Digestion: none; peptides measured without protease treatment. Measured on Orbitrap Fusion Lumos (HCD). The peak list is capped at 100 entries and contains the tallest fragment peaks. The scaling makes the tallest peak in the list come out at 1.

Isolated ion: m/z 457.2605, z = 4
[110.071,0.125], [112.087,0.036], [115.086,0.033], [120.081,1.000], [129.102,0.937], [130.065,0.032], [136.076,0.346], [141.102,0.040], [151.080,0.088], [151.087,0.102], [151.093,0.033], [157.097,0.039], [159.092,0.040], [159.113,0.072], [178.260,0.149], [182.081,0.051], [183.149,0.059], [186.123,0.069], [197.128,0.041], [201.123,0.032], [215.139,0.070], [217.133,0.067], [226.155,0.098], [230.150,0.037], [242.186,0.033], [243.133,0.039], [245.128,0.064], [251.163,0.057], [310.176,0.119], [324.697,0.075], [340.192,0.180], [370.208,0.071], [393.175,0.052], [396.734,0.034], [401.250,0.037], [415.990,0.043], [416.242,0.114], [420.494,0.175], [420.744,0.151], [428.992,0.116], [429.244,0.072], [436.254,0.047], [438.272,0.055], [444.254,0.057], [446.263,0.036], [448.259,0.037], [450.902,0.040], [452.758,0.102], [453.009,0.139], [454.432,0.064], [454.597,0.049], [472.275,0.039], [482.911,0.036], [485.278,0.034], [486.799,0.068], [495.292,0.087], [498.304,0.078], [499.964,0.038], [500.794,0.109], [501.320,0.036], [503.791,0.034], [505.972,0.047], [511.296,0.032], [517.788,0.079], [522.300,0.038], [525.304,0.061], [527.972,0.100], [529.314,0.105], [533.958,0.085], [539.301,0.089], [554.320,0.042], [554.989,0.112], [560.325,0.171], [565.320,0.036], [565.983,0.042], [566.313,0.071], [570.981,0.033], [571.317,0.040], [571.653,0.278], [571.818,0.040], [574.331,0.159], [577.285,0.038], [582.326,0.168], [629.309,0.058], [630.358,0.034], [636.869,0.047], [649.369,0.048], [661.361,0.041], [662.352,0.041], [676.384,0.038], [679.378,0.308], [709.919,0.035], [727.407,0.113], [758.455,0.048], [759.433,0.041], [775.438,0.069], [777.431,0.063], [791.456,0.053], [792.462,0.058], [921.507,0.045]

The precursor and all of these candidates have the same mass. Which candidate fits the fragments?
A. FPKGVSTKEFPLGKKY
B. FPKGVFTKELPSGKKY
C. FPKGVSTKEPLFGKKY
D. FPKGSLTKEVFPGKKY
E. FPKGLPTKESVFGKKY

It is B, FPKGVFTKELPSGKKY.

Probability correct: 99%
Ions assigned:
* 182.081 = y1
* 310.176 = y2
* 438.272 = y3
* 495.292 = y4
* 582.326 = y5
* 679.378 = y6
* 340.192 = y6 2+
* 792.462 = y7
* 396.734 = y7 2+
* 921.507 = y8
* 525.304 = y9 2+
* 727.407 = y13 2+
* 485.278 = y13 3+
* 791.456 = y14 2+
* 527.972 = y14 3+
* 560.325 = y15 3+
* 420.494 = y15 4+
* 245.128 = b2
* 529.314 = b5
* 676.384 = b6
* 777.431 = b7
* 517.788 = b9 2+
* 574.331 = b10 2+
* 661.361 = y6-H2O
* 662.352 = y6-NH3
* 775.438 = y7-NH3
* 565.320 = b10-H2O 2+
* 217.133 = a2
* 501.320 = a5
* 452.758 = parent-H2O 4+
* 453.009 = parent-NH3 4+
* 129.102 = int GV-CO
* 157.097 = int GV
* 186.123 = int KG
* 215.139 = int EL-CO
* 226.155 = int PK
* 230.150 = int TK
* 243.133 = int EL
* 370.208 = int PSGK
* 401.250 = int SGKK
* 472.275 = int TKEL
* 498.304 = int PSGKK
* 630.358 = int PKGVFT
* 120.081 = imm F
* 136.076 = imm Y
* 420.744 = y15 4+ iso1